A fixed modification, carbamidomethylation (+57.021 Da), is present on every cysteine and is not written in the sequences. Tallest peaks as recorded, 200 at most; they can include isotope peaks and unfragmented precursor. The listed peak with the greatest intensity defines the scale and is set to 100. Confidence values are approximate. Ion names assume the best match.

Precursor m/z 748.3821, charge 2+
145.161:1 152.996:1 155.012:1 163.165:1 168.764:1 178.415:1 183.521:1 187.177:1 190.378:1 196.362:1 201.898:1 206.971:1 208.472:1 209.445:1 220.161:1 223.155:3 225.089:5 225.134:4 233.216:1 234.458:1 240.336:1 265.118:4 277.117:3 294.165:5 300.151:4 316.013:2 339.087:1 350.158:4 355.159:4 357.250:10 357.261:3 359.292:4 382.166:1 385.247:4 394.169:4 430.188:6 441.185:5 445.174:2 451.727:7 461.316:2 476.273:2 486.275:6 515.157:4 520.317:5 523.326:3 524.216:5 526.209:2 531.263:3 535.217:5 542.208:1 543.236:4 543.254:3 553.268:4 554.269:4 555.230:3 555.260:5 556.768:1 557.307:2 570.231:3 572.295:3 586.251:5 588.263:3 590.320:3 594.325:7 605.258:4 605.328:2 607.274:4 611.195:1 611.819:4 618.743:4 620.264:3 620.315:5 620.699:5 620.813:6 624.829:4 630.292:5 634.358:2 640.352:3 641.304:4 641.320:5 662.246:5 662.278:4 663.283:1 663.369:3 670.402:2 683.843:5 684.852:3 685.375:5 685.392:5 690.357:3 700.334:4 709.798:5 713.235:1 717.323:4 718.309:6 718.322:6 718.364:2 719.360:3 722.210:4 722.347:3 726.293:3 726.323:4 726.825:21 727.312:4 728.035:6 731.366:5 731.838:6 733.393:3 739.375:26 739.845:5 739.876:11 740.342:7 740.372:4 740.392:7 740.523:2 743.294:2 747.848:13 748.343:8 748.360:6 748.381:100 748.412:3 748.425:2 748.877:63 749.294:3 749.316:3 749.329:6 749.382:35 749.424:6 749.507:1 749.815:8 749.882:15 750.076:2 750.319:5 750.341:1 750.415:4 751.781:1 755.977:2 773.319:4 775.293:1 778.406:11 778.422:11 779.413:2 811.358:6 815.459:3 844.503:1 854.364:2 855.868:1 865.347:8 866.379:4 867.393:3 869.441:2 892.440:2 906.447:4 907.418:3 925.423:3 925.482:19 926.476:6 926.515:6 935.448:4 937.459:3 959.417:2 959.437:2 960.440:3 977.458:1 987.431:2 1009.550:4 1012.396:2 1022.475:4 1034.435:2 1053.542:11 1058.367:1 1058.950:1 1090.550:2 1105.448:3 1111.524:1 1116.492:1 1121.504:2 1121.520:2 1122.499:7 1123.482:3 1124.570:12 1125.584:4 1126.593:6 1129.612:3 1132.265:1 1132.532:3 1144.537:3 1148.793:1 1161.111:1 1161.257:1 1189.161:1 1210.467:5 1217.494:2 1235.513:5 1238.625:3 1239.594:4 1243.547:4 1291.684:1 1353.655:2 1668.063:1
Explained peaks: 357.250 y3 +PIK | 520.317 y4 +Y | 634.358 y5 +N | 778.406 y7 +GS | 925.482 y8 +F | 1053.542 y9 +Q | 1124.570 y10 +A | 1238.625 y11 +N | 718.364 b6 | 554.269 y10-NH3²⁺ | 355.159 b3-NH3 | 553.268 b5-H2O | 700.334 b6-H2O | 959.417 b9-NH3 | 1121.504 b10-H2O | 1122.499 b10-NH3 | 690.357 a6 | 739.375 precursor-H2O²⁺ | 748.381 precursor²⁺ | 739.876 precursor-H2O²⁺+i | 740.372 precursor-H2O²⁺+2i | 748.877 precursor²⁺+i | 779.413 y7+i
Match: EKNAQFGSNYPIK
Estimated probability: 0.99
Modified residues: none
Chemical formula: C67H102N18O21
Share of listed intensity explained: 33%
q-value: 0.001
Neutral mass: 1494.750 Da
Order taken from the database: E1-K2, G7-S8, P11-K13

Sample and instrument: The sample is from Adineta vaga. Recorded for this sample: material: whole animal soluble protein extract. The digestion used trypsin. Spectra from timsTOF Pro.